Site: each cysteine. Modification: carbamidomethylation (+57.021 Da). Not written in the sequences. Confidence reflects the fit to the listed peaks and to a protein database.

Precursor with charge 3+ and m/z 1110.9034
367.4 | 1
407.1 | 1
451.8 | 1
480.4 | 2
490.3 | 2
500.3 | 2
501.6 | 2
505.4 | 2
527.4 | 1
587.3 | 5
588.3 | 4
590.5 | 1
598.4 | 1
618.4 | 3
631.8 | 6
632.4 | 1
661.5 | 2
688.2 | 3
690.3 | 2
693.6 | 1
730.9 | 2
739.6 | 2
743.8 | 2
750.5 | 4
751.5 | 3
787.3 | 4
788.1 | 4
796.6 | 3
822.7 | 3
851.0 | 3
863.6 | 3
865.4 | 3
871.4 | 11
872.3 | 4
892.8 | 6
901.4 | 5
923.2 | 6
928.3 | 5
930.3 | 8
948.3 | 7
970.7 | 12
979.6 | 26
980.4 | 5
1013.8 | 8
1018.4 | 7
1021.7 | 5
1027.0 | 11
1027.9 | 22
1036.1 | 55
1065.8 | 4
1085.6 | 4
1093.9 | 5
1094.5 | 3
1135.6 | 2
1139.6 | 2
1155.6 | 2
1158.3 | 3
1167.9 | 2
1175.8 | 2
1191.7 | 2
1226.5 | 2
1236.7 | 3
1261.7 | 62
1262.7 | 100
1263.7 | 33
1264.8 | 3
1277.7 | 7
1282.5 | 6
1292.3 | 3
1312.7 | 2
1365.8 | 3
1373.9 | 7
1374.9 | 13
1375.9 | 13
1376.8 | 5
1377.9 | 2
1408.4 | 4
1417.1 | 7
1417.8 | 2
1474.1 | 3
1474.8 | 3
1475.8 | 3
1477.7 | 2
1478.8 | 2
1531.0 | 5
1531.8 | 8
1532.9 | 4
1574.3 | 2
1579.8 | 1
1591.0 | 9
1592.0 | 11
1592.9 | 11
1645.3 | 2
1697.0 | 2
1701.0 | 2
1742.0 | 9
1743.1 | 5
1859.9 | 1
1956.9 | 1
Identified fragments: 500.3 = y4+; 587.3 = y5+ +S; 750.5 = y6+ +Y; 863.6 = y7+ +L; 1065.8 = y9+ +DS; 1261.7 = y11+ +PV; 1374.9 = y12+ +I; 688.2 = y12++; 1474.1 = y13+ +V; 822.7 = y15++ +IG; 871.4 = y16++ +P; 505.4 = b5+; 618.4 = b6+ +L; 1477.7 = b14+; 1591.0 = b15+ +L; 901.4 = b17++ +PI; 1027.0 = b20-H2O++; 1375.9 = y12+ isotope; 1478.8 = b14+ isotope; 1592.0 = b15+ isotope
Peptide: GRGYALAEQNNTSDLPIGVIPVDSLYSPVER
Posterior probability: 0.99
PTMs: none
Calculated monoisotopic mass: 3329.6892 Da
Intensity explained: 25%
Protein: DNA-directed RNA polymerase subunit alpha (rpoA, A6QJ66)
Position in protein: 145-175
Observed mass: 3329.688 Da
Order not shown by the fragments: G1-A5, A7-D14, P21-V22, D23-S24, P28-R31

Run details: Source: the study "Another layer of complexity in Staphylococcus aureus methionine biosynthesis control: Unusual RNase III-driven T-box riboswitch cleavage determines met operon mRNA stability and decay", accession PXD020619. Species sampled: Staphylococcus aureus subsp. aureus str. Newman. Sample details: strain: Newman; material: cells; medium: chemically defined medium without methionine; treatment: methionine addition after methionine deprivation; dose: 10 mM methionine. Cleavage enzyme: trypsin. The fragment scans are low resolution (about ±0.5 m/z).